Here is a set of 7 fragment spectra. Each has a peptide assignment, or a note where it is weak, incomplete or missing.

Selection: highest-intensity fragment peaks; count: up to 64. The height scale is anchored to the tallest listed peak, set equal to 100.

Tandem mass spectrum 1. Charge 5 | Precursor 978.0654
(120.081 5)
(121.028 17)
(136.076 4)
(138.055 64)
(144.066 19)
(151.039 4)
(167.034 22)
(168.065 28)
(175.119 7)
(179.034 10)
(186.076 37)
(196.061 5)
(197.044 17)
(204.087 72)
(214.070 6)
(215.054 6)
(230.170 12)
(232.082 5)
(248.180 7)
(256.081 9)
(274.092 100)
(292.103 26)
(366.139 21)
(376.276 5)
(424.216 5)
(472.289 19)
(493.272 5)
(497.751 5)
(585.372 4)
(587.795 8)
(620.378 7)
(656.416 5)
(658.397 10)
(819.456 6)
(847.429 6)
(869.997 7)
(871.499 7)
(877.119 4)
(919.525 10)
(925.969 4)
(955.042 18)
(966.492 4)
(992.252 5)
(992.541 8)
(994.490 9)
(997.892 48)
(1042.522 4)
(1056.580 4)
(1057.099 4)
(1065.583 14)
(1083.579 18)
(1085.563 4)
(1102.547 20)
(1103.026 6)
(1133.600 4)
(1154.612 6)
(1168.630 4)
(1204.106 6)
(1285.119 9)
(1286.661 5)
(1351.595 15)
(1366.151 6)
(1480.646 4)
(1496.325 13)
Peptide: (tmt)-LLSDHSK(tmt)PTAETVAPDNTAIPSLR, carrying O-linked sugar of composition HexNAc2Hex2NeuAc4 (+1894.646 Da) at an undetermined site (confidence 90%)
Matched peaks:
(120.081 5) ?
(121.028 17) ?
(136.076 4) ?
(138.055 64) ox HexNAc fragment
(144.066 19) ox HexNAc fragment
(151.039 4) ?
(167.034 22) ?
(168.065 28) ox HexNAc-2H2O
(175.119 7) y1
(179.034 10) ?
(186.076 37) ox HexNAc-H2O
(196.061 5) ?
(197.044 17) ?
(204.087 72) ox HexNAc
(214.070 6) ?
(215.054 6) ?
(230.170 12) intact tag
(232.082 5) ?
(248.180 7) ?
(256.081 9) ?
(274.092 100) ox NeuAc-H2O
(292.103 26) ox NeuAc
(366.139 21) ox HexHexNAc
(376.276 5) ?
(424.216 5) ?
(472.289 19) y4
(493.272 5) ?
(497.751 5) ?
(585.372 4) y5
(587.795 8) ?
(620.378 7) b7 2+
(656.416 5) y6
(658.397 10) b4
(819.456 6) ?
(847.429 6) ?
(869.997 7) b12 2+
(871.499 7) y8
(877.119 4) ?
(919.525 10) b13 2+
(925.969 4) ?
(955.042 18) b14 2+
(966.492 4) ?
(992.252 5) ?
(992.541 8) ?
(994.490 9) ?
(997.892 48) Y0 3+
(1042.522 4) ?
(1056.580 4) ?
(1057.099 4) ?
(1065.583 14) ?
(1083.579 18) y10
(1085.563 4) ?
(1102.547 20) ?
(1103.026 6) ?
(1133.600 4) ?
(1154.612 6) y11
(1168.630 4) b18 2+
(1204.106 6) ?
(1285.119 9) ?
(1286.661 5) ?
(1351.595 15) ?
(1366.151 6) ?
(1480.646 4) ?
(1496.325 13) Y0 2+

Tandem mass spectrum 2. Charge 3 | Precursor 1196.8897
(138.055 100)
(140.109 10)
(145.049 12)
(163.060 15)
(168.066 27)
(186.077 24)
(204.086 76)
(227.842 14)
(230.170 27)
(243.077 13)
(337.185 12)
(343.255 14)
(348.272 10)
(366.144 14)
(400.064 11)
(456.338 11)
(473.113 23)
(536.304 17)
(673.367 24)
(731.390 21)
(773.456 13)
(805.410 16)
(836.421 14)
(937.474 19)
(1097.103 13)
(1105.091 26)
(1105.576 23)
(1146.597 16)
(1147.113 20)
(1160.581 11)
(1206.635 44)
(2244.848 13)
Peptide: (tmt)-LLSTEGSQN(HexNAc2Hex6)ITYHC(cam)K(tmt) picked at isotope +1 (confidence 90%)
Matched peaks:
(138.055 100) ox HexNAc fragment
(140.109 10) ?
(145.049 12) ?
(163.060 15) ?
(168.066 27) ox HexNAc-2H2O
(186.077 24) ox HexNAc-H2O
(204.086 76) ox HexNAc
(227.842 14) ?
(230.170 27) intact tag
(243.077 13) ?
(337.185 12) y3 2+
(343.255 14) b1
(348.272 10) ?
(366.144 14) ox HexHexNAc
(400.064 11) ?
(456.338 11) b2
(473.113 23) ?
(536.304 17) y2
(673.367 24) y3
(731.390 21) ?
(773.456 13) b5
(805.410 16) ?
(836.421 14) y4
(937.474 19) y5
(1097.103 13) ?
(1105.091 26) Y0 2+
(1105.576 23) ?
(1146.597 16) y7-H2O
(1147.113 20) ?
(1160.581 11) ?
(1206.635 44) Y1 2+
(2244.848 13) ?

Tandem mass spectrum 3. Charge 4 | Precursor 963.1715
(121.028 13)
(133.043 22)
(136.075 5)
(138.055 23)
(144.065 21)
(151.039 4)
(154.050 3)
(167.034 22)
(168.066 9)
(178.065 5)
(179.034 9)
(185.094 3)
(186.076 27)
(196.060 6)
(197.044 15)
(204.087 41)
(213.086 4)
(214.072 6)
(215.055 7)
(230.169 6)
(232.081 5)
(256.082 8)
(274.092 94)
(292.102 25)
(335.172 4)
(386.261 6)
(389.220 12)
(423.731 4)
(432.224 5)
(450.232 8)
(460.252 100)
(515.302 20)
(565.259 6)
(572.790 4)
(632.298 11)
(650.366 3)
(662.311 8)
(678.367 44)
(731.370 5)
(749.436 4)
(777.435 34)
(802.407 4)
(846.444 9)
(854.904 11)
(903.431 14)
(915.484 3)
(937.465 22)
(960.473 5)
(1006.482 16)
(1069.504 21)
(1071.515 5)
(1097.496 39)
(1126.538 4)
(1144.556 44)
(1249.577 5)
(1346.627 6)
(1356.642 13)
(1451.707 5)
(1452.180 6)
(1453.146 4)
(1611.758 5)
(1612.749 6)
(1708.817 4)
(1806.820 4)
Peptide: unidentified

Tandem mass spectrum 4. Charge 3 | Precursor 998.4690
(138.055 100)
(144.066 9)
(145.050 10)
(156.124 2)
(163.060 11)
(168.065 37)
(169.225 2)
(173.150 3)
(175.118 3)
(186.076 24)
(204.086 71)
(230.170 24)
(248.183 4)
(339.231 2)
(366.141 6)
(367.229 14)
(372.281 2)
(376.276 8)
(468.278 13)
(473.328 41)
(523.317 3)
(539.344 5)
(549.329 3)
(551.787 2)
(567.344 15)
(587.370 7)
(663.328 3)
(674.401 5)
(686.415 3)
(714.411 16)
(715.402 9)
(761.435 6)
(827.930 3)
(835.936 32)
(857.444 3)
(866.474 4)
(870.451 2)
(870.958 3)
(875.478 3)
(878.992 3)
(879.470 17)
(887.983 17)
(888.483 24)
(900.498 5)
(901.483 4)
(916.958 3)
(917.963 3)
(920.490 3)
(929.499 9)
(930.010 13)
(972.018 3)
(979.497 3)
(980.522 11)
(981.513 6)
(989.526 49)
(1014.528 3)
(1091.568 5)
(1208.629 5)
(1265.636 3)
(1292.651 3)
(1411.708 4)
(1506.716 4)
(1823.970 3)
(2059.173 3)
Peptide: (tmt)-HTVFWN(HexNAc2Hex5)SSNPK(tmt) picked at isotope +2 (confidence 90%)
Matched peaks:
(138.055 100) ox HexNAc fragment
(144.066 9) ox HexNAc fragment
(145.050 10) ?
(156.124 2) ?
(163.060 11) ?
(168.065 37) ox HexNAc-2H2O
(169.225 2) ?
(173.150 3) ?
(175.118 3) ?
(186.076 24) ox HexNAc-H2O
(204.086 71) ox HexNAc
(230.170 24) intact tag
(248.183 4) ?
(339.231 2) a1
(366.141 6) ox HexHexNAc
(367.229 14) b1
(372.281 2) ?
(376.276 8) y1
(468.278 13) b2
(473.328 41) y2
(523.317 3) ?
(539.344 5) a3
(549.329 3) b3-H2O
(551.787 2) ?
(567.344 15) b3
(587.370 7) y3
(663.328 3) ?
(674.401 5) y4
(686.415 3) a4
(714.411 16) b4
(715.402 9) ?
(761.435 6) y5
(827.930 3) ?
(835.936 32) ?
(857.444 3) ?
(866.474 4) ?
(870.451 2) ?
(870.958 3) ?
(875.478 3) y6
(878.992 3) ?
(879.470 17) ?
(887.983 17) Y0 2+
(888.483 24) Y0 2+ 13C
(900.498 5) b5
(901.483 4) ?
(916.958 3) ?
(917.963 3) ?
(920.490 3) ?
(929.499 9) ?
(930.010 13) ?
(972.018 3) ?
(979.497 3) ?
(980.522 11) ?
(981.513 6) ?
(989.526 49) Y1 2+
(1014.528 3) b6
(1091.568 5) ?
(1208.629 5) y8
(1265.636 3) ?
(1292.651 3) ?
(1411.708 4) ?
(1506.716 4) ?
(1823.970 3) ?
(2059.173 3) ?

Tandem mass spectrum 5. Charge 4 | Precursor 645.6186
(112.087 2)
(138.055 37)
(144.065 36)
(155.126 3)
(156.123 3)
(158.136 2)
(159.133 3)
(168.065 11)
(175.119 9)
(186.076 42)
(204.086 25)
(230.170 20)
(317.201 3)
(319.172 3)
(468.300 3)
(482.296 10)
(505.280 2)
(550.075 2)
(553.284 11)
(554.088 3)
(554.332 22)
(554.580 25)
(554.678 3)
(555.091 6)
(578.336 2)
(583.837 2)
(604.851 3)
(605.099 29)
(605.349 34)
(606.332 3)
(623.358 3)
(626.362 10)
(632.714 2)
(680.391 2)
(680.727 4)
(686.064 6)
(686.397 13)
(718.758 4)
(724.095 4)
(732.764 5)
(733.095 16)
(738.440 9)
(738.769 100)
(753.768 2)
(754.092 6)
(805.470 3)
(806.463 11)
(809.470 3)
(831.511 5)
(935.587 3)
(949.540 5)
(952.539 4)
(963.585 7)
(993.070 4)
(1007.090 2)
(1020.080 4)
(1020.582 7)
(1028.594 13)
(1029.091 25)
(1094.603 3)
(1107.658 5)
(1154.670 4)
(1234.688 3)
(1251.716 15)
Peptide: (tmt)-SSTTK(tmt)PPFK(tmt)PHGSR with O-linked sugar of composition HexNAc1Hex1 (+365.132 Da); the site is not settled (confidence 90%)
Matched peaks:
(112.087 2) immonium R-NH3
(138.055 37) ox HexNAc fragment
(144.065 36) ox HexNAc fragment
(155.126 3) ?
(156.123 3) ?
(158.136 2) ?
(159.133 3) ?
(168.065 11) ox HexNAc-2H2O
(175.119 9) y1
(186.076 42) ox HexNAc-H2O
(204.086 25) ox HexNAc
(230.170 20) intact tag
(317.201 3) b1
(319.172 3) y3
(468.300 3) ?
(482.296 10) b5 2+
(505.280 2) b3
(550.075 2) ?
(553.284 11) y5
(554.088 3) ?
(554.332 22) Y0 4+
(554.580 25) Y0 4+ 13C
(554.678 3) b9 3+
(555.091 6) ?
(578.336 2) a4
(583.837 2) ?
(604.851 3) ?
(605.099 29) Y1 4+
(605.349 34) Y1 4+ 13C
(606.332 3) b4
(623.358 3) ?
(626.362 10) y9 2+
(632.714 2) b11 3+
(680.391 2) ?
(680.727 4) b13 3+
(686.064 6) ?
(686.397 13) ?
(718.758 4) ?
(724.095 4) ?
(732.764 5) ?
(733.095 16) ?
(738.440 9) ?
(738.769 100) Y0 3+
(753.768 2) ?
(754.092 6) ?
(805.470 3) ?
(806.463 11) Y1 3+
(809.470 3) ?
(831.511 5) b9 2+
(935.587 3) a5
(949.540 5) ?
(952.539 4) ?
(963.585 7) b5
(993.070 4) ?
(1007.090 2) ?
(1020.080 4) ?
(1020.582 7) ?
(1028.594 13) ?
(1029.091 25) ?
(1094.603 3) ?
(1107.658 5) Y0 2+
(1154.670 4) y8
(1234.688 3) y9-NH3
(1251.716 15) y9

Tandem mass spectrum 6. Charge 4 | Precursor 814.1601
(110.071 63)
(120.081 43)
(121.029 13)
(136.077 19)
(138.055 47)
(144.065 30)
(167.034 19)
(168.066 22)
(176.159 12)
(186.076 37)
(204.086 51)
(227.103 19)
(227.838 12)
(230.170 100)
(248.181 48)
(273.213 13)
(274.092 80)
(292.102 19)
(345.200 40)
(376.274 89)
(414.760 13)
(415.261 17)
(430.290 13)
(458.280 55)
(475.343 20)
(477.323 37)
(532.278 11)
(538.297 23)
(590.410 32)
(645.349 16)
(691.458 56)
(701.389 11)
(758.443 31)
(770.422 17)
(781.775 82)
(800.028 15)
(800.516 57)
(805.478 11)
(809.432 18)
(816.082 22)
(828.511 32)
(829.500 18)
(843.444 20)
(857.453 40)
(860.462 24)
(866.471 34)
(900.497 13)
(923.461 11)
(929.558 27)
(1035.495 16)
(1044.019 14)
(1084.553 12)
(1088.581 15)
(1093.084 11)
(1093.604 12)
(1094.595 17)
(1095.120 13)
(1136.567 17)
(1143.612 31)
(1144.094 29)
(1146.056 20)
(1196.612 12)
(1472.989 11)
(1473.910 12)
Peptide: (tmt)-DIPTNSPELEETLTHTITK(tmt) and O-linked sugar of composition HexNAc1Hex1NeuAc1 (+656.228 Da), position not fixed by the fragments (confidence 90%)
Matched peaks:
(110.071 63) immonium H
(120.081 43) ?
(121.029 13) ?
(136.077 19) ?
(138.055 47) ox HexNAc fragment
(144.065 30) ox HexNAc fragment
(167.034 19) ?
(168.066 22) ox HexNAc-2H2O
(176.159 12) ?
(186.076 37) ox HexNAc-H2O
(204.086 51) ox HexNAc
(227.103 19) internal PE
(227.838 12) ?
(230.170 100) intact tag
(248.181 48) ?
(273.213 13) ?
(274.092 80) ox NeuAc-H2O
(292.102 19) ox NeuAc
(345.200 40) b1
(376.274 89) y1
(414.760 13) y5 2+
(415.261 17) ?
(430.290 13) a2
(458.280 55) b2
(475.343 20) ?
(477.323 37) y2
(532.278 11) ?
(538.297 23) ?
(590.410 32) y3
(645.349 16) ?
(691.458 56) y4
(701.389 11) y10 2+
(758.443 31) ?
(770.422 17) b5
(781.775 82) ?
(800.028 15) ?
(800.516 57) ?
(805.478 11) ?
(809.432 18) ?
(816.082 22) ?
(828.511 32) y5
(829.500 18) ?
(843.444 20) ?
(857.453 40) b6
(860.462 24) ?
(866.471 34) Y0 3+
(900.497 13) ?
(923.461 11) ?
(929.558 27) y6
(1035.495 16) ?
(1044.019 14) ?
(1084.553 12) ?
(1088.581 15) ?
(1093.084 11) ?
(1093.604 12) ?
(1094.595 17) ?
(1095.120 13) ?
(1136.567 17) ?
(1143.612 31) ?
(1144.094 29) ?
(1146.056 20) ?
(1196.612 12) ?
(1472.989 11) ?
(1473.910 12) ?

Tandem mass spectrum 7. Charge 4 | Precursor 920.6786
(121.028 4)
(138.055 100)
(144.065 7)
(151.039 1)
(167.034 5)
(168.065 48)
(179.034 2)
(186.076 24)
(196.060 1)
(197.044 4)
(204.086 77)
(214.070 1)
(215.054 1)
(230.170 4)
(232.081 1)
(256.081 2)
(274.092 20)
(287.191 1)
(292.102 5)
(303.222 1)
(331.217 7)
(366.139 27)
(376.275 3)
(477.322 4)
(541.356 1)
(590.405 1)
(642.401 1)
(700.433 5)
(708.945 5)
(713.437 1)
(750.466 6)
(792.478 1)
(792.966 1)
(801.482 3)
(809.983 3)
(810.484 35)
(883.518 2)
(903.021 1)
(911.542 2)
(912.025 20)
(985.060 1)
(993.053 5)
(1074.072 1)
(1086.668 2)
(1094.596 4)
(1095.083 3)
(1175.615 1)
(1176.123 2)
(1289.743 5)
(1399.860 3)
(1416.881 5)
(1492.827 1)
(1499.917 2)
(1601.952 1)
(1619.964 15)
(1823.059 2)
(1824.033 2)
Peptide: (tmt)-TPLTAN(HexNAc5Hex5Fuc1NeuAc1)ITK(tmt) (confidence 90%)
Matched peaks:
(121.028 4) ?
(138.055 100) ox HexNAc fragment
(144.065 7) ox HexNAc fragment
(151.039 1) ?
(167.034 5) ?
(168.065 48) ox HexNAc-2H2O
(179.034 2) ?
(186.076 24) ox HexNAc-H2O
(196.060 1) ?
(197.044 4) ?
(204.086 77) ox HexNAc
(214.070 1) ?
(215.054 1) ?
(230.170 4) intact tag
(232.081 1) ?
(256.081 2) ?
(274.092 20) ox NeuAc-H2O
(287.191 1) y3-NH3 2+
(292.102 5) ox NeuAc
(303.222 1) a1
(331.217 7) b1
(366.139 27) ox HexHexNAc
(376.275 3) y1
(477.322 4) y2
(541.356 1) b3
(590.405 1) y3
(642.401 1) b4
(700.433 5) ?
(708.945 5) Y0 2+
(713.437 1) b5
(750.466 6) ?
(792.478 1) ?
(792.966 1) ?
(801.482 3) ?
(809.983 3) ?
(810.484 35) Y1 2+
(883.518 2) Y1+Fuc 2+
(903.021 1) ?
(911.542 2) ?
(912.025 20) Y2 2+
(985.060 1) ?
(993.053 5) Y3 2+
(1074.072 1) Y4 2+
(1086.668 2) y8
(1094.596 4) ?
(1095.083 3) ?
(1175.615 1) ?
(1176.123 2) ?
(1289.743 5) ?
(1399.860 3) ?
(1416.881 5) Y0
(1492.827 1) ?
(1499.917 2) ?
(1601.952 1) ?
(1619.964 15) Y1
(1823.059 2) ?
(1824.033 2) ?

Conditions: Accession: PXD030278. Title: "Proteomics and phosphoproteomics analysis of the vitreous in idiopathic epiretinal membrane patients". The material is from Homo sapiens. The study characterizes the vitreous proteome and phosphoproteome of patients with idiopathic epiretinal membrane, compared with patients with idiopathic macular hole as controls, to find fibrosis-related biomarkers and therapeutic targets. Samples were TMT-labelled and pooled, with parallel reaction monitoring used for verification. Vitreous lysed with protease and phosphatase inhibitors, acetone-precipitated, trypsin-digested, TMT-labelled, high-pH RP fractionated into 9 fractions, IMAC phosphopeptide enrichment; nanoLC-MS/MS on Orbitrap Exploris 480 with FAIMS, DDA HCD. Experimental condition: material: vitreous humor. The digestion used trypsin. Spectra were acquired by HCD fragmentation; the instrument was Orbitrap Exploris 480.